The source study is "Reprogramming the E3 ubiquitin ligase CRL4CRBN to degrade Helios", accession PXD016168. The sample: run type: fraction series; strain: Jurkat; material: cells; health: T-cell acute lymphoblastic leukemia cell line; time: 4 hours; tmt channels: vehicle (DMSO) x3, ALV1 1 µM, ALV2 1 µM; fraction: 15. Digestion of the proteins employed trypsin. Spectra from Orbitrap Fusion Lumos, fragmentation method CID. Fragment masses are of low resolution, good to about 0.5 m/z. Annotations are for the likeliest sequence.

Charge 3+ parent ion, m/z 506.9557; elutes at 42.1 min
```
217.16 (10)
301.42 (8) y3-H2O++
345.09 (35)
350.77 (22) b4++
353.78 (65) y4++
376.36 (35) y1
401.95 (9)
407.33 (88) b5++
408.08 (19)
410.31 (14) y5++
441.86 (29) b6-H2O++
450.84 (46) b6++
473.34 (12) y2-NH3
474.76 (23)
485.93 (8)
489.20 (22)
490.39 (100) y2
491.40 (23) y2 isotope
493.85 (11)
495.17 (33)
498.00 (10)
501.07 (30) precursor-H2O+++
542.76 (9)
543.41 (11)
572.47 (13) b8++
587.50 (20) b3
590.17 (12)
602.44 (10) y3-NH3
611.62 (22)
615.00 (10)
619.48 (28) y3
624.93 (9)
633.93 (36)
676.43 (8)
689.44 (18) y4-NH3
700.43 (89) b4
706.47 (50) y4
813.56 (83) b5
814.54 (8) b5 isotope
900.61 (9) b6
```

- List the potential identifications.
  (tmt)-NQDLISENK(tmt)
Confidence: 99%
Other possibilities: n/a

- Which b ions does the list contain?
  b3, b4, b5, b6 and b8.

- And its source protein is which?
  Transport and Golgi organization protein 1 homolog (MIA3, Q5JRA6), residues 1300 to 1308.

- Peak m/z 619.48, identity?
  The peak at m/z 619.48 is the ion y3, which here means the last 3 residues (ENK), charge 1+.